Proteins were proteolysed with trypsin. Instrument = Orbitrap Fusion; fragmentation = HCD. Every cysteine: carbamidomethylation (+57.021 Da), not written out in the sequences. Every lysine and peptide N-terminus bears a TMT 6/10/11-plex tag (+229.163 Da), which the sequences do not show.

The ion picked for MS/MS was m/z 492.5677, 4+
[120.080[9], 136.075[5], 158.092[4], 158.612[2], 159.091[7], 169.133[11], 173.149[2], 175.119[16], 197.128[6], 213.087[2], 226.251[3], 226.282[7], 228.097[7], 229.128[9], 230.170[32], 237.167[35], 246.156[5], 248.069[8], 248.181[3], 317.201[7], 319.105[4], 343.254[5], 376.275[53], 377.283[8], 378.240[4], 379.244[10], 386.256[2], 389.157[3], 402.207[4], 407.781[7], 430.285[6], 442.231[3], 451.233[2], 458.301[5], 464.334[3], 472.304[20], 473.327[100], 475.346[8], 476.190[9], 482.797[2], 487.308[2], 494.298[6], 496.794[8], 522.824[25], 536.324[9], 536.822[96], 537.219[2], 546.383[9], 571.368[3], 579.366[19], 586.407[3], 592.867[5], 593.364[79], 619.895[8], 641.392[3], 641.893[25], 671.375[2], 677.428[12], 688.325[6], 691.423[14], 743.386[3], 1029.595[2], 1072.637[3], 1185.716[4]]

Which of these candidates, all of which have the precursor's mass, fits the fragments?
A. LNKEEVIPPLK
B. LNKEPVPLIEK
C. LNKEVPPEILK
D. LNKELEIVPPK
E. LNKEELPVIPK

Pick E, LNKEELPVIPK. The b and y ions that match come to 8 for A, 4 for B, 4 for C, 8 for D and 13 for E.

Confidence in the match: near certain
What each peak is: 376.275 y1; 473.327 y2; 237.167 y2^2; 586.407 y3; 343.254 b1; 407.781 b3^2; 472.304 b4^2; 1072.637 b5; 536.822 b5^2; 1185.716 b6; 593.364 b6^2; 641.893 b7^2; 691.423 b8^2; 169.133 PV-CO internal; 197.128 PV internal; 487.308 KE internal; 230.170 tag ion